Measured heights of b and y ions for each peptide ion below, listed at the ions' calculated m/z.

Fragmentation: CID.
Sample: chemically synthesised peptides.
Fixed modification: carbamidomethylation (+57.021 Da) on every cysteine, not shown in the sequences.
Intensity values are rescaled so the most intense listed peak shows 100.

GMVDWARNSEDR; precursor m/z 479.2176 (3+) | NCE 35
175.119 1 y1
189.069 8 b2
210.098 1 y3²⁺
253.614 1 y4²⁺
288.138 4 b3
290.146 1 y2
310.635 1 y5²⁺
388.686 3 y6²⁺
403.165 2 b4
408.695 4 b7²⁺
419.188 2 y3
424.204 5 y7²⁺
465.716 1 b8²⁺
506.221 1 y4
509.232 2 b9²⁺
517.244 6 y8²⁺
573.753 1 b10²⁺
574.758 27 y9²⁺
589.244 2 b5
620.263 3 y5
624.292 100 y10²⁺
631.267 1 b11²⁺
660.281 2 b6
689.812 1 y11²⁺
776.365 1 y6
816.382 1 b7
847.402 1 y7
930.425 1 b8

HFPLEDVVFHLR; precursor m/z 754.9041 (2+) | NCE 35
285.135 29 b2
288.203 1 y2
370.174 3 b6²⁺
382.187 3 b3
425.262 3 y3
443.251 1 y7²⁺
469.243 1 b8²⁺
495.271 4 b4
507.772 3 y8²⁺
564.314 2 y9²⁺
572.330 6 y4
611.306 3 b10²⁺
612.840 15 y10²⁺
624.314 13 b5
667.848 4 b11²⁺
671.399 5 y5
686.375 30 y11²⁺
739.341 11 b6
770.467 7 y6
838.409 2 b7
885.494 5 y7
937.478 4 b8
1014.537 3 y8
1084.546 2 b9
1127.621 2 y9
1221.605 2 b10
1224.674 100 y10
1334.689 2 b11
1371.742 2 y11

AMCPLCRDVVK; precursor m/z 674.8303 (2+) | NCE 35
203.085 2 b2
246.181 9 y2
345.250 19 y3
363.116 18 b3
445.196 2 b7²⁺
445.250 2 y7²⁺
460.168 4 b4
460.277 4 y4
493.776 23 y8²⁺
502.709 8 b8²⁺
552.243 17 b9²⁺
573.252 3 b5
573.792 100 y9²⁺
601.778 8 b10²⁺
616.378 8 y5
639.312 14 y10²⁺
733.283 2 b6
776.408 14 y6
889.384 9 b7
889.492 9 y7
986.545 91 y8
1004.411 49 b8
1103.479 45 b9
1146.576 12 y9
1202.548 73 b10

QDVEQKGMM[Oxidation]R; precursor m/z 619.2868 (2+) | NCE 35
175.119 9 y1
244.093 4 b2
322.154 22 y2
343.161 18 b3
383.689 28 y6²⁺
448.210 32 y7²⁺
453.195 11 y3
472.204 17 b4
497.744 100 y8²⁺
510.216 65 y4
532.231 32 b9²⁺
638.311 17 y5
728.357 7 b6
766.370 42 y6
785.379 3 b7
895.412 21 y7
916.419 11 b8
994.481 18 y8
1063.455 19 b9
1109.508 12 y9

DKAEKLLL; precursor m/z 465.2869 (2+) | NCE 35
132.102 1 y1
244.129 16 b2
245.186 14 y2
286.656 1 b5²⁺
308.207 1 y5²⁺
315.166 9 b3
343.198 3 b6²⁺
343.726 3 y6²⁺
358.270 2 y3
399.740 49 b7²⁺
407.773 65 y7²⁺
444.209 19 b4
486.365 11 y4
572.304 11 b5
615.408 28 y5
685.388 23 b6
686.445 100 y6
798.472 22 b7
814.540 1 y7

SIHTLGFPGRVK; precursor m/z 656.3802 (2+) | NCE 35
201.123 1 b2
246.181 2 y2
338.182 10 b3
352.216 1 y6²⁺
402.282 1 y3
427.232 1 b8²⁺
437.269 1 y8²⁺
439.230 14 b4
455.743 1 b9²⁺
459.304 2 y4
533.793 6 b10²⁺
552.314 10 b5
556.322 100 y10²⁺
556.357 100 y5
583.327 15 b11²⁺
609.336 10 b6
703.425 14 y6
756.404 16 b7
760.446 67 y7
853.457 1 b8
873.531 27 y8
910.478 2 b9
974.578 29 y9
1066.579 7 b10
1111.637 2 y10
1165.648 2 b11
1224.721 1 y11

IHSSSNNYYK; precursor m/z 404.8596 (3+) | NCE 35
126.079 1 b2²⁺
147.113 10 y1
155.592 1 y2²⁺
169.595 1 b3²⁺
213.111 2 b4²⁺
237.123 4 y3²⁺
251.150 10 b2
256.627 17 b5²⁺
294.145 20 y4²⁺
310.176 69 y2
313.648 48 b6²⁺
338.182 3 b3
351.166 32 y5²⁺
370.670 45 b7²⁺
425.214 6 b4
438.198 23 y7²⁺
452.201 51 b8²⁺
473.239 100 y3
481.714 5 y8²⁺
512.246 23 b5
533.733 12 b9²⁺
550.244 2 y9²⁺
587.282 71 y4
626.289 18 b6
701.325 9 y5
740.332 9 b7
788.357 1 y6
903.396 2 b8